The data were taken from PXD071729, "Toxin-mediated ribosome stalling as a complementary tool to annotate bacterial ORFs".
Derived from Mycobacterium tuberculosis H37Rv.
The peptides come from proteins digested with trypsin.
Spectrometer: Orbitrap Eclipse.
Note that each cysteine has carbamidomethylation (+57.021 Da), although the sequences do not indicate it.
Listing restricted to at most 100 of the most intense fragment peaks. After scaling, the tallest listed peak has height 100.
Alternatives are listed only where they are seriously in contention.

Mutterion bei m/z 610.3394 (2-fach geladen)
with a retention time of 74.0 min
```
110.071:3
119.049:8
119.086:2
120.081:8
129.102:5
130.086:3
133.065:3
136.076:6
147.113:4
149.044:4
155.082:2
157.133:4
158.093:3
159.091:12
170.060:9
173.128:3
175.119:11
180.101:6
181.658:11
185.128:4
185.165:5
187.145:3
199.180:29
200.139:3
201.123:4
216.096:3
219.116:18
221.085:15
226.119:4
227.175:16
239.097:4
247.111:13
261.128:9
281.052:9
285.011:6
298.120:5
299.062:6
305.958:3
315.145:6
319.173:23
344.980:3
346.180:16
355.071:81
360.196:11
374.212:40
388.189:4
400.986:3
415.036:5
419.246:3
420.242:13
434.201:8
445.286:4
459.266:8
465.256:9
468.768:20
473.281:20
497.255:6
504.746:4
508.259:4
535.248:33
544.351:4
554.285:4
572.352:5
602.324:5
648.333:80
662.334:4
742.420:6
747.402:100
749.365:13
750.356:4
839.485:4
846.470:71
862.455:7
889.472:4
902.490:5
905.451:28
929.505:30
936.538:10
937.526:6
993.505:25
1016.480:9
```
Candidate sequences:
#1 LLM[Oxidation]VVITDSGR 99%
Formula: C52H94N14O17S
Precursor error: +0.0 ppm
Explained intensity: 58%
Cleavages seen: 8 of 10
Protein match: Heat-inducible transcription repressor HrcA (hrcA, P9WMK3)
Organism: Mycobacterium tuberculosis
Order not fixed by the main ion series: S9-G10
What each peak is: 175.119 = y1; 319.173 = y3; 434.201 = y4; 535.248 = y5; 648.333 = y6; 747.402 = y7; 846.470 = y8; 993.505 = y9; 497.255 = y9 2+; 227.175 = b2; 374.212 = b3; 473.281 = b4; 572.352 = b5; 158.093 = y1-NH3; 929.505 = y9-CH4SO; 465.256 = y9-CH4SO 2+; 199.180 = a2; 445.286 = a4; 544.351 = a5; 219.116 = internal M[Oxidation]V-CO; 247.111 = internal M[Oxidation]V; 261.128 = internal LM[Oxidation]; 346.180 = internal M[Oxidation]VV; 360.196 = internal LM[Oxidation]V; 459.266 = internal LM[Oxidation]VV